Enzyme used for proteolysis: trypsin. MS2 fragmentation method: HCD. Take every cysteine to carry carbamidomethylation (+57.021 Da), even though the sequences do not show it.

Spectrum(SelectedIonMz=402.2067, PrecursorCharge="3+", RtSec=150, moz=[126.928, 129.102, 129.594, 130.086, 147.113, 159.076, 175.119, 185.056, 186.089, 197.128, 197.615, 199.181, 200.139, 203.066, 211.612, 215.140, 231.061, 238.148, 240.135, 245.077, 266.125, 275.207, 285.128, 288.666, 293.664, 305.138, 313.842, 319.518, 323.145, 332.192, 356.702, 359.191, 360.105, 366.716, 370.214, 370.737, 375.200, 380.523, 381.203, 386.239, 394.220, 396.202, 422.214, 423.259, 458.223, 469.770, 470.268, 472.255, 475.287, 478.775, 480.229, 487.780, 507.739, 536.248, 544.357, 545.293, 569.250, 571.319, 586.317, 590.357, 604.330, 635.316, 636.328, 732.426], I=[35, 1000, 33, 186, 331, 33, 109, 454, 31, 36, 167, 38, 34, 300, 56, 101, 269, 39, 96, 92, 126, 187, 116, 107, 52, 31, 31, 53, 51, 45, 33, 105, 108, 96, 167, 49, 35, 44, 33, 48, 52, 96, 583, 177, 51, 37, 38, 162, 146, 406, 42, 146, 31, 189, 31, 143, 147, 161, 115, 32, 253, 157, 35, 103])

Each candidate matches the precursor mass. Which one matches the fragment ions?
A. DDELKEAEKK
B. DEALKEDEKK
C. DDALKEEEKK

Which one? A, DDELKEAEKK.

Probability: 0.99
Assigned peaks:
129.102 y1-H2O+
478.775 y8-H2O++
147.113 y1+
203.066 a2+
231.061 b2+
604.330 y5+
275.207 y2+
130.086 y1-NH3+
423.259 y7++
475.287 y4+
487.780 y8++
545.293 y9++
586.317 y5-H2O+
360.105 b3+
732.426 y6+
396.202 precursor-H2O+++
366.716 y6++
293.664 y5-H2O++
458.223 KEAE internal
386.239 y3-H2O+
238.148 y4++
129.594 y2-NH3++